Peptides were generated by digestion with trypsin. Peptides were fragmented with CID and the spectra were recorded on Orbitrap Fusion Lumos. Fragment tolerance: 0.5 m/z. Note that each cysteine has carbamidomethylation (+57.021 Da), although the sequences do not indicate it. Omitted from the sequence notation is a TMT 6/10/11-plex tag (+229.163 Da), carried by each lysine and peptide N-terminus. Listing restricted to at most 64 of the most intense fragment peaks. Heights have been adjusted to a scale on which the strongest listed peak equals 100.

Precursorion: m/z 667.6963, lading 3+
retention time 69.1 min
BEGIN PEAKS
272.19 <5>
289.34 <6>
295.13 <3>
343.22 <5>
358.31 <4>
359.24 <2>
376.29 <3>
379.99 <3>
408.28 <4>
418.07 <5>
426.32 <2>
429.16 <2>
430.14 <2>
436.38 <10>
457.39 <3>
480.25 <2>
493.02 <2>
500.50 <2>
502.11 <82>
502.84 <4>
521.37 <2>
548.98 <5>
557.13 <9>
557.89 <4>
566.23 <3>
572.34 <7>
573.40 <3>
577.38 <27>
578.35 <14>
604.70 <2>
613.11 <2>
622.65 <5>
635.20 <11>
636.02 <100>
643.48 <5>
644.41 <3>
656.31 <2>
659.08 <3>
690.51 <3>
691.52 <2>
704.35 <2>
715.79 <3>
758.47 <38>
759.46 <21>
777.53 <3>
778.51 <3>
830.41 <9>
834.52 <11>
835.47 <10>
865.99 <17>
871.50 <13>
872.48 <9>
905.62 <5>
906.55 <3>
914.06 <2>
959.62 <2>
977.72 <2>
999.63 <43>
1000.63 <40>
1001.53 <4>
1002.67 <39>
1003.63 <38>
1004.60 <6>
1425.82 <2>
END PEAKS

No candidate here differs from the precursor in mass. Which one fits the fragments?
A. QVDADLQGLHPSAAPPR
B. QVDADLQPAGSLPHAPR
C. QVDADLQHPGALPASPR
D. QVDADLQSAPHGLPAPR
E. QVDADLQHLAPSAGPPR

B

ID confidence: 99%
Annotated peaks: 272.19 [y2], 289.34 [y5(2+)], 343.22 [y3], 358.31 [b1], 418.07 [y8(2+)], 436.38 [b6(2+)], 457.39 [b2], 480.25 [y4], 502.11 [y10(2+)], 557.13 [y11-H2O(2+)], 572.34 [b3], 573.40 [b3 isotope], 577.38 [y5], 578.35 [y5 isotope], 622.65 [y12(2+)], 643.48 [b4], 644.41 [b4 isotope], 690.51 [y6], 691.52 [y6 isotope], 758.47 [b5], 777.53 [y7], 830.41 [b14(2+)], 834.52 [y8], 871.50 [b6], 872.48 [b6 isotope], 905.62 [y9], 906.55 [y9 isotope], 999.63 [b7], 1002.67 [y10]